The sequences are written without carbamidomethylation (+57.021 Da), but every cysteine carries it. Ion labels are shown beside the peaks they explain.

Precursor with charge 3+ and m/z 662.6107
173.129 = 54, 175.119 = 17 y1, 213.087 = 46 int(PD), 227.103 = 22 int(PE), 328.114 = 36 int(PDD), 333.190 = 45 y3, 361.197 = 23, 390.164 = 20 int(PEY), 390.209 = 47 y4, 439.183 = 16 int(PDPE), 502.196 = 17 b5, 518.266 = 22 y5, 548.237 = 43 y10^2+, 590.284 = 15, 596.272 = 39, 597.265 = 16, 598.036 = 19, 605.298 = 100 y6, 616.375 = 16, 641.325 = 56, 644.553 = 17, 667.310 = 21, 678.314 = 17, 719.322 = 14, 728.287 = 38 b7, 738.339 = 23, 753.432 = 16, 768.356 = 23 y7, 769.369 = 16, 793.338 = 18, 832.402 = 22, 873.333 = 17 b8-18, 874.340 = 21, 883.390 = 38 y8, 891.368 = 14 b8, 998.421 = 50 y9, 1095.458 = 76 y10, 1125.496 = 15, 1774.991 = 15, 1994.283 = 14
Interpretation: MGTPDPEYPDDYSQGGTR, 99%
Modified residues: none; Elemental formula: C83H120N22O33S; Calculated monoisotopic mass: 1984.8109 Da; Precursor mass error: -0.3 ppm; Explained intensity: 60%; Residues whose order the peaks leave open: M1-D5, P6-E7, G16-T17

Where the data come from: The sample originates from Homo sapiens. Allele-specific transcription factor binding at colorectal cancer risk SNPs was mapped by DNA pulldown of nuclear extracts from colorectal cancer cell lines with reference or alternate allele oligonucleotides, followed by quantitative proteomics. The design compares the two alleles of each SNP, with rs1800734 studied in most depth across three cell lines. Enzyme used for proteolysis: trypsin. Fragmentation by HCD.